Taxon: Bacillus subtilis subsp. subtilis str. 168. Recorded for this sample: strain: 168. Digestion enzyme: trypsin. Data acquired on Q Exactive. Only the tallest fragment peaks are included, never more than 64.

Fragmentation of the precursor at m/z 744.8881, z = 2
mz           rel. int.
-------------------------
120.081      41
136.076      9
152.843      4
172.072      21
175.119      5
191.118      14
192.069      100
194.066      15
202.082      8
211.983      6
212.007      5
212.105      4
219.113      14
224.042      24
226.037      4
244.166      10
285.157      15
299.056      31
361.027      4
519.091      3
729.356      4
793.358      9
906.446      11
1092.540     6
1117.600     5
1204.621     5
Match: NGISPNVSFSELPK
Match confidence: probable, 90%
Modified residues: none
Chemical formula: C66H105N17O22
Calculated monoisotopic mass: 1487.7620 Da
Error: -0.2 ppm
Intensity explained: 26%
Bonds covered: 4 of 13
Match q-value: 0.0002
Source protein: Uncharacterized protein YtfP (ytfP, Q795R8)
Location: 318-331
Neutral mass: 1487.762 Da
Matched peaks: {"120.081": "F immonium", "172.072": "b2", "244.166": "y2", "285.157": "b3", "1117.600": "y10", "1204.621": "y11"}